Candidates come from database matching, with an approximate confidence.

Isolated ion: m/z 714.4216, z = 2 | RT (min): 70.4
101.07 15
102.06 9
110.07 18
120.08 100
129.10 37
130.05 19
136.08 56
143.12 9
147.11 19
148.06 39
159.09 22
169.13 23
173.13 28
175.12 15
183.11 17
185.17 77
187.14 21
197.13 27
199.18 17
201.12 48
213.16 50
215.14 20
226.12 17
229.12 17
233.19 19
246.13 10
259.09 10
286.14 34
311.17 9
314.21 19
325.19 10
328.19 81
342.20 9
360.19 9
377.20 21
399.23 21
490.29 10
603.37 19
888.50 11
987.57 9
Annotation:
102.06: E immonium
129.10: y1-H2O
147.11: y1
185.17: a2
213.16: b2
286.14: int. VDA
328.19: b3
342.20: int. LDL
377.20: y3
399.23: int. LVDA
490.29: y4
603.37: y5
888.50: y8
987.57: y9
Proposed sequence: VLDLVDAVILTEK
Estimated probability: 99%
Modified residues: none
Error: +0.2 ppm
Explained intensity: 40%
Bonds covered: 8 of 12
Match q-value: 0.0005
From protein: Major vault protein (Mvp, Q9EQK5)
Residues: 212-224
Observed mass: 1426.829 Da
Residues whose order the peaks leave open: V1-L2, D6-V8, T11-E12

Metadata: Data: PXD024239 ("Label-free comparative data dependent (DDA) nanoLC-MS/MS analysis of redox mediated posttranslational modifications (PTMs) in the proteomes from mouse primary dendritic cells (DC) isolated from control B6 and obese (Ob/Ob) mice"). The biological source of the sample is Mus musculus. Protein cleavage by trypsin. Acquisition was done on Q Exactive HF.